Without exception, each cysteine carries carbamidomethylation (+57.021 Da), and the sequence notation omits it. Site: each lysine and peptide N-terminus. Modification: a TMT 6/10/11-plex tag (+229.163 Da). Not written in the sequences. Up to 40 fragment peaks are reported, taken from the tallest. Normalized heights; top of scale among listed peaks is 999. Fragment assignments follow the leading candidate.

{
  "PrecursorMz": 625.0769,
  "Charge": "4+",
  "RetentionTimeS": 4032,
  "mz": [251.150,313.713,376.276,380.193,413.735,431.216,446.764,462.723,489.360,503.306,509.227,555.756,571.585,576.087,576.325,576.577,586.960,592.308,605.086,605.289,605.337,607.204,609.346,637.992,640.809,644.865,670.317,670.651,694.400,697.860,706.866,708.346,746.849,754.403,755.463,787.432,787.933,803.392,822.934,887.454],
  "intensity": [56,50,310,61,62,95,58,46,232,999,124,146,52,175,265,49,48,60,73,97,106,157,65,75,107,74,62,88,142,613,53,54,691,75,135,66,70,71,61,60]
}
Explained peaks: 251.150 [internal IH]; 313.713 [y3++]; 376.276 [y1]; 380.193 [internal IHE]; 413.735 [b5-H3PO4++]; 446.764 [y5++]; 462.723 [b5++]; 489.360 [y2]; 503.306 [y6++]; 555.756 [b7++]; 605.289 [b8++]; 609.346 [y8++]; 640.809 [b9++]; 644.865 [y9++]; 670.317 [b15+++]; 670.651 [b15+++ 13C]; 694.400 [y10++]; 697.860 [b11-H3PO4++]; 746.849 [b11++]; 754.403 [b12-H3PO4++]; 755.463 [y4]; 787.432 [y12++]; 787.933 [y12++ 13C]; 803.392 [b12++]; 822.934 [b13-H3PO4++]; 887.454 [b14-H3PO4++]
Match: ELERS(+79.97)GEVAPDIHEHIK (confidence 99%)
Mods: phosphorylation on S5; Molecular formula: C100[13C]8H176N27[15N]2O36P; Matched intensity: 76%; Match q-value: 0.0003; Taxon: Plasmodium falciparum; Order not fixed by the main ion series: E1-S5, G6-E7, P10-D11

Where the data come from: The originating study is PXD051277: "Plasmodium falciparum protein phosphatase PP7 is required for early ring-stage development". organism=Plasmodium falciparum 3D7. Sample details: strain: 3D7 DiCre PP7-HA:loxP; material: schizonts (saponin-lysed parasite pellet); medium: RPMI 1640 with Albumax II in human erythrocytes; extract: SMOAC phosphopeptide enrichment, basic reversed-phase fractionation; tmt channels: vehicle (DMSO) vs rapamycin-induced PP7 disruption, 5 each; fraction: fraction 4. Cleaved with trypsin. Fragmentation was carried out by CID, with Orbitrap Eclipse as the instrument.